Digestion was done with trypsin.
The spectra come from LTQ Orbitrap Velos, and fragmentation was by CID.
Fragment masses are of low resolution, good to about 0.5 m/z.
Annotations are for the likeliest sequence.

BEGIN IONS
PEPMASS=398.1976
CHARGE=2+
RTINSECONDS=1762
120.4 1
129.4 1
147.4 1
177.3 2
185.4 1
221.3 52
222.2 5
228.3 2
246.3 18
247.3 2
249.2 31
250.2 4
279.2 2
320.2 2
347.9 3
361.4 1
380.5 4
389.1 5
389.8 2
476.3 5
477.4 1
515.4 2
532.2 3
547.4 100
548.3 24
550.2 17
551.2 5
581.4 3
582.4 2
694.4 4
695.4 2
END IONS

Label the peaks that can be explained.
246.3: y2, 476.3: y4, 547.4: y5, 694.4: y6, 347.9: y6^2, 249.2: b2, 320.2: b3, 550.2: b5, 532.2: b5-H2O, 221.3: a2, 477.4: y4+i, 548.3: y5+i, 551.2: b5+i, 695.4: y6+i

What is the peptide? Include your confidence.
TFADDVK (99%)

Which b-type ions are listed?
b2, b3 and b5.

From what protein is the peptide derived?
Glycosyltransferase (CD630_02400, Q18CX6), residues 661 to 667.

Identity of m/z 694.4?
The signal at m/z 694.4 is annotated y6: the last 6 residues (FADDVK), charge 1+.

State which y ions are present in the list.
y2, y4, y5 and y6.